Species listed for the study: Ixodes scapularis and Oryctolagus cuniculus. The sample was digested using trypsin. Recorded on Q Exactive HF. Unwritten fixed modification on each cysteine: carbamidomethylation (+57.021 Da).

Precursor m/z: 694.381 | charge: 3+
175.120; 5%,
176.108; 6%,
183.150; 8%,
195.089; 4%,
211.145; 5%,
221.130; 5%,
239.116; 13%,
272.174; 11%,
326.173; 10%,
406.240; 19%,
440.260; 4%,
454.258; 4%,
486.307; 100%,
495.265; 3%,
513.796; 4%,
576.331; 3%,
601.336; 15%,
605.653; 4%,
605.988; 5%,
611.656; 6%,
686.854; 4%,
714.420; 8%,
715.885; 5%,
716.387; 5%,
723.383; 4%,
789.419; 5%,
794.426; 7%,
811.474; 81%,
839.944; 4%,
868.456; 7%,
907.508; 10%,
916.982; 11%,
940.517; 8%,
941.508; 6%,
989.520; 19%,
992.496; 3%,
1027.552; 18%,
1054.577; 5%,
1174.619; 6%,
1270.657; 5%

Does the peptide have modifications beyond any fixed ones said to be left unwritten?
No reportable modification.

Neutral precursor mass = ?
Mass (neutral) 2080.121 Da, computed as (m/z − 1.00728) × 3.

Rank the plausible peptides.
1. THNKIEALFSEPLDPLTR (0.90)

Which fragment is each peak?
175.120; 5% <y(1)>,
176.108; 6% <?>,
183.150; 8% <int. PL-CO>,
195.089; 4% <?>,
211.145; 5% <int. PL>,
221.130; 5% <?>,
239.116; 13% <b(2)>,
272.174; 11% <?>,
326.173; 10% <int. PLD>,
406.240; 19% <y(7)++>,
440.260; 4% <?>,
454.258; 4% <b(8)++>,
486.307; 100% <y(4)>,
495.265; 3% <?>,
513.796; 4% <?>,
576.331; 3% <b(5)-H2O>,
601.336; 15% <y(5)>,
605.653; 4% <?>,
605.988; 5% <?>,
611.656; 6% <?>,
686.854; 4% <?>,
714.420; 8% <y(6)>,
715.885; 5% <?>,
716.387; 5% <?>,
723.383; 4% <b(6)>,
789.419; 5% <?>,
794.426; 7% <b(7)>,
811.474; 81% <y(7)>,
839.944; 4% <?>,
868.456; 7% <?>,
907.508; 10% <b(8)>,
916.982; 11% <?>,
940.517; 8% <y(8)>,
941.508; 6% <?>,
989.520; 19% <?>,
992.496; 3% <?>,
1027.552; 18% <y(9)>,
1054.577; 5% <b(9)>,
1174.619; 6% <y(10)>,
1270.657; 5% <b(11)>

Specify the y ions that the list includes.
y1, y4, y5, y6, y7, y8, y9 and y10.

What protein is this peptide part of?
Blood meal-induced serine protease inhibitor (A0A068EU07, Ixodes scapularis), residues 161 to 178 (other genes whose proteins hold it: 1).

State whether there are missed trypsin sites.
Number missed: 1, directly after K4.